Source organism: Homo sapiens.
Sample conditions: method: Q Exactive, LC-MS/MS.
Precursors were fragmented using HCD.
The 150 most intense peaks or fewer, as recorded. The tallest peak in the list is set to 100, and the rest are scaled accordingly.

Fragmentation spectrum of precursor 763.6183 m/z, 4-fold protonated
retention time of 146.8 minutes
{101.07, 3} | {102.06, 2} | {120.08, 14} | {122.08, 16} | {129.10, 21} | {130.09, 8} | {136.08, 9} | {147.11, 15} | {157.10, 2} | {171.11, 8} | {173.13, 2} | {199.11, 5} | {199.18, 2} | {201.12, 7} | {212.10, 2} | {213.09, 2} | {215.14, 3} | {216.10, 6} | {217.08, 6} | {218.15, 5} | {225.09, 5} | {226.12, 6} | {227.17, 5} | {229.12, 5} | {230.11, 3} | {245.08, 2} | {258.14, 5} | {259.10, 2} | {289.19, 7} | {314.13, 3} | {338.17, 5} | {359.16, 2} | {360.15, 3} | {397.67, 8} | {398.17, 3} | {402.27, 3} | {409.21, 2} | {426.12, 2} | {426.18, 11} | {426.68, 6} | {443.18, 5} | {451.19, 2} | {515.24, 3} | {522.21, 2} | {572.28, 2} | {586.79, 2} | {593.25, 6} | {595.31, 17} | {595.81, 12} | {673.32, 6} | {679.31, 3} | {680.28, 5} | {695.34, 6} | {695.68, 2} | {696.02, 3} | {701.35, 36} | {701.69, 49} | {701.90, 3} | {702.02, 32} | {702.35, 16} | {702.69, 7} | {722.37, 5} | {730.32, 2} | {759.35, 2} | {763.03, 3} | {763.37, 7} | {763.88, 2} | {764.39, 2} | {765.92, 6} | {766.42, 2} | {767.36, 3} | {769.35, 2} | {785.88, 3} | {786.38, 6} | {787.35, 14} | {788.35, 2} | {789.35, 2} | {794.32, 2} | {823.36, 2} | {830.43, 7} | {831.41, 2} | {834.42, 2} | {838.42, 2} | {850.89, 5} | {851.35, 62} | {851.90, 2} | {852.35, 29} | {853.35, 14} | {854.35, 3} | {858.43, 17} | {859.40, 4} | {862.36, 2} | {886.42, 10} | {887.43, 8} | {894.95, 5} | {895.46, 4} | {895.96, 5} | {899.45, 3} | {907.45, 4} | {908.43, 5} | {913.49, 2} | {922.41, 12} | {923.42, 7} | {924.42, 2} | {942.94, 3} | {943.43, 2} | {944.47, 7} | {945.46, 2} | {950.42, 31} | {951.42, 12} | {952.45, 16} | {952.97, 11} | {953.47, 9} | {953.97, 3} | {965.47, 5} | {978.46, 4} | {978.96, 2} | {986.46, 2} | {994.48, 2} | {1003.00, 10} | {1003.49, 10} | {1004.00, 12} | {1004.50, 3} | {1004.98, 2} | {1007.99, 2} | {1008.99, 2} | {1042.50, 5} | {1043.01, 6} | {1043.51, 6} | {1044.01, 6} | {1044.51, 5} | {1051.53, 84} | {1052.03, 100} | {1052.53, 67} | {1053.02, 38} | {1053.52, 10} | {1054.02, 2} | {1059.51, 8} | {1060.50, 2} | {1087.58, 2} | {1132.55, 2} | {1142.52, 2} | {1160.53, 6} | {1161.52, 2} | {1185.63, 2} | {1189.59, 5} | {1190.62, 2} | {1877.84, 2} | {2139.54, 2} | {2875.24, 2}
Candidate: M[Oxidation]RSMASGGGVPTDEEQATGLEREIMLAAK - low; or MRSM[Oxidation]ASGGGVPTDEEQATGLEREIMLAAK - low
Neutral mass: 3050.444 Da
Peak annotations (top candidate): 147.11 (y1) | 218.15 (y2) | 289.19 (y3) | 402.27 (y4) | 701.90 (y13 2+) | 765.92 (y14 2+) | 894.95 (y16 2+) | 1003.00 (y18 2+) | 1051.53 (y19 2+) | 701.35 (y19 3+) | 522.21 (b4) | 593.25 (b5) | 680.28 (b6) | 794.32 (b8) | 397.67 (b8 2+) | 851.35 (b9) | 426.18 (b9 2+) | 950.42 (b10) | 129.10 (y1-H2O) | 130.09 (y1-NH3) | 201.12 (y2-NH3) | 994.48 (y18-NH3 2+) | 360.15 (b7-H2O 2+) | 730.32 (b8-CH4SO) | 787.35 (b9-CH4SO) | 886.42 (b10-CH4SO) | 823.36 (a9) | 157.10 (int GV) | 171.11 (int GL) | 199.11 (int PT) | 212.10 (int ATG-H2O) | 216.10 (int ASG) | 217.08 (int TD) | 230.11 (int ATG) | 245.08 (int DE) | 259.10 (int SGGG) | 314.13 (int PTD) | 443.18 (int PTDE) | 101.07 (immonium Q) | 102.06 (immonium E) | 398.17 (b8 2+ isotope) | 426.68 (b9 2+ isotope) | 701.69 (y19 3+ isotope) | 702.02 (y19 3+ 2nd isotope) | 702.35 (y19 3+ 3rd isotope) | 766.42 (y14 2+ isotope) | 788.35 (b9-CH4SO isotope) | 789.35 (b9-CH4SO 2nd isotope) | 852.35 (b9 isotope) | 853.35 (b9 2nd isotope) | 887.43 (b10-CH4SO isotope) | 951.42 (b10 isotope) | 1052.03 (y19 2+ isotope) | 1052.53 (y19 2+ 2nd isotope) | 1053.02 (y19 2+ 3rd isotope)